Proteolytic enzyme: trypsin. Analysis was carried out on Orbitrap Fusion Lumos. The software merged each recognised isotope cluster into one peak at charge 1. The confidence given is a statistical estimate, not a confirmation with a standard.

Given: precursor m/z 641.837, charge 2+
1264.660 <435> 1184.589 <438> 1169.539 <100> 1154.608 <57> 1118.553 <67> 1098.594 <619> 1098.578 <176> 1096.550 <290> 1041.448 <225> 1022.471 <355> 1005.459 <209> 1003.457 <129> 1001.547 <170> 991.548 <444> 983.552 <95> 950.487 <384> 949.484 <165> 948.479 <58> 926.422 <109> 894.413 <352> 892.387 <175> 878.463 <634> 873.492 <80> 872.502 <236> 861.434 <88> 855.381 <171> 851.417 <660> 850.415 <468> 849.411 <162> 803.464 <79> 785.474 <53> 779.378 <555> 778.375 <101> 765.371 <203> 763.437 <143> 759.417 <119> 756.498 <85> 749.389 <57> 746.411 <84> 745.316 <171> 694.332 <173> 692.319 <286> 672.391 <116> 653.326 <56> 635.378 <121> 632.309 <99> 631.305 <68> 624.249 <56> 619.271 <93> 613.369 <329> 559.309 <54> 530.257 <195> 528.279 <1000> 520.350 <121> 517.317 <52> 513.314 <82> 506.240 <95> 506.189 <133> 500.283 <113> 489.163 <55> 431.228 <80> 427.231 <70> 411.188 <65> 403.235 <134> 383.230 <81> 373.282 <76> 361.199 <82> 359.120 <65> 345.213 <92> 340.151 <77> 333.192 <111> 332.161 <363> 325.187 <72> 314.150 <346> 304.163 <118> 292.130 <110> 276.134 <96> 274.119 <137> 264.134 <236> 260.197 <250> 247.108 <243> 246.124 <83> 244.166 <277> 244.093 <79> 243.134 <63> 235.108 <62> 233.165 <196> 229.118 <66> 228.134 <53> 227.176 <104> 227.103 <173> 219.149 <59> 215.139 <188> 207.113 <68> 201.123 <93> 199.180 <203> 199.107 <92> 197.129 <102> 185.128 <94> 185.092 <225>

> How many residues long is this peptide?
10 residues long.

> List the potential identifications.
QYIDQDFILK
Reliability: very high
Other possibilities: n/a

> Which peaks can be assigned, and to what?
260.20: y2, 264.13: a2, 274.12: b2-H2O, 292.13: b2, 373.28: y3, 520.35: y4, 635.38: y5, 745.32: b6-H2O, 746.41: y6-NH3, 763.44: y6, 861.43: y7-NH3, 878.46: y7, 892.39: b7-H2O, 991.55: y8, 1118.55: b9-H2O, 1154.61: y9